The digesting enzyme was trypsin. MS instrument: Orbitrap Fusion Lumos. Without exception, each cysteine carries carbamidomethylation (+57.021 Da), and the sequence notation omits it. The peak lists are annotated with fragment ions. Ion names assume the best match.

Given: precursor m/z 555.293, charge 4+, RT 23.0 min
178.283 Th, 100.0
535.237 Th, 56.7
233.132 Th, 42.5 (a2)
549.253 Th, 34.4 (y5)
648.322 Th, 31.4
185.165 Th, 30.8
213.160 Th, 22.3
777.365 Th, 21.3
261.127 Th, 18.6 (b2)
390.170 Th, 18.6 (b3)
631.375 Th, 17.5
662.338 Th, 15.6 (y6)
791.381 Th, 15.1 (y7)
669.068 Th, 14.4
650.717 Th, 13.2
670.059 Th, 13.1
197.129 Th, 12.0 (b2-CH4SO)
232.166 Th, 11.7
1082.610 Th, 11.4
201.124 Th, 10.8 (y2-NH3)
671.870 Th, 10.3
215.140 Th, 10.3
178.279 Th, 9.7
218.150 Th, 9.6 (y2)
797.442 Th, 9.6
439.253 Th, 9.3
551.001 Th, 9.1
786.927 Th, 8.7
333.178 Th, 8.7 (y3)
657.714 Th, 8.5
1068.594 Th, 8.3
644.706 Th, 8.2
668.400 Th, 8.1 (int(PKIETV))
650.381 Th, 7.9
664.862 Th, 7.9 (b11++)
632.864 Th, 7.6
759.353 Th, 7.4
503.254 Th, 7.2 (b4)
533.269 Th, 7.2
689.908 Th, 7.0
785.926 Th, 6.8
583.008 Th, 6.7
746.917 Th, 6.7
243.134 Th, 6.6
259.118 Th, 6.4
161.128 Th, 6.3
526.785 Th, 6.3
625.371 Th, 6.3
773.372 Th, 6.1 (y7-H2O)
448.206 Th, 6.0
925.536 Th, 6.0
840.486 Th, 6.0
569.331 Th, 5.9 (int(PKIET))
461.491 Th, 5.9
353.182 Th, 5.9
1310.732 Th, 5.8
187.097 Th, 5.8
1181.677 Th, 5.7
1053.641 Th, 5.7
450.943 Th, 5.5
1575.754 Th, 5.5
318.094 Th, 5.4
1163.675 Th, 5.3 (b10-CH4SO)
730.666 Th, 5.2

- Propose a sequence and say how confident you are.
  M(ox)IEIEKPKIETVELSEDAK
Chance of being right: 0.99

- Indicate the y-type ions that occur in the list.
  y2, y3, y5, y6 and y7.

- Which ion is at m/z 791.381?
  You are looking at y7 at m/z 791.381, which corresponds to the last 7 residues (ELSEDAK), charge 1+.